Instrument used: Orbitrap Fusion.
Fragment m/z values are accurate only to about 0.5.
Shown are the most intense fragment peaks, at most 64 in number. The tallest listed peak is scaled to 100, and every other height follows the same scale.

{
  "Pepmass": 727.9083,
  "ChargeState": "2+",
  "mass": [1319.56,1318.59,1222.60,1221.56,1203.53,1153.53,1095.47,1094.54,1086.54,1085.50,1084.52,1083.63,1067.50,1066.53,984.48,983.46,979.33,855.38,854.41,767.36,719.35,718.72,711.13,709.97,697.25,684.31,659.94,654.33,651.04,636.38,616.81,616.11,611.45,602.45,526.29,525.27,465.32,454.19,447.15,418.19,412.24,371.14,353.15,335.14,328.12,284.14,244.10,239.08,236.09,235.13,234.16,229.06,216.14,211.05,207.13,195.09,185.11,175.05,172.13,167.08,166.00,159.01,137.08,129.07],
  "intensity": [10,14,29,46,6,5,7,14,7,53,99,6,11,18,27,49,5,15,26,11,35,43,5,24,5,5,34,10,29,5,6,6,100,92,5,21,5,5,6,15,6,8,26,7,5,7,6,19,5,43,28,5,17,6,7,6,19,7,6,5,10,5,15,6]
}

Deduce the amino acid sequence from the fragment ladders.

The neutral mass of the precursor (m/z 727.9083, 2+) is 1453.802 Da.

y series, read from the C-terminus, beginning at water plus a proton (19.018):
y ion 185.11: +166.09 = an open gap
y ion 284.14: +99.03 = V
y ion 412.24: +128.10 = K/Q
y ion 525.27: +113.03 = L/I
y ion 654.33: +129.06 = E
y ion 767.36: +113.03 = L/I
y ion 854.41: +87.05 = S
y ion 983.46: +129.05 = E
y ion 1084.52: +101.06 = T
y ion 1221.56: +137.04 = H
y ion 1318.59: +97.03 = P
Last y -> MH+ (whole peptide): 136.22 = an open gap

The b series is read from the N-terminus and starts from a proton (1.007):
b ion 234.16: +233.15 = an open gap
b ion 371.14: +136.98 = H

That gives [gap 136.22]PHTESLEL(K/Q)V[gap 166.09]; these steps do not settle the rest. Read L as L or I.

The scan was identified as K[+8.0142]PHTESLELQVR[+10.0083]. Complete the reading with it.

- K[+8.0142]: calculated 136.109, observed 136.22
- R[+10.0083]: calculated 166.109, observed 166.09
Total: 1453.801 Da calculated, 1453.802 Da from the precursor.

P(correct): 0.99
Fragment assignments:
185.11: y1
216.14: b2-18
234.16: b2
284.14: y2
353.15: b3-18
371.14: b3
412.24: y3
454.19: b4-18
525.27: y4
526.29: y4 isotope
602.45: y10-18^2+
611.45: y10^2+
636.38: y5-18
654.33: y5
659.94: y11^2+
718.72: prec-18^2+
767.36: y6
854.41: y7
855.38: y7 isotope
983.46: y8
984.48: y8 isotope
1066.53: y9-18
1084.52: y9
1085.50: y9 isotope
1153.53: b10-18
1203.53: y10-18
1221.56: y10
1222.60: y10 isotope
1318.59: y11
1319.56: y11 isotope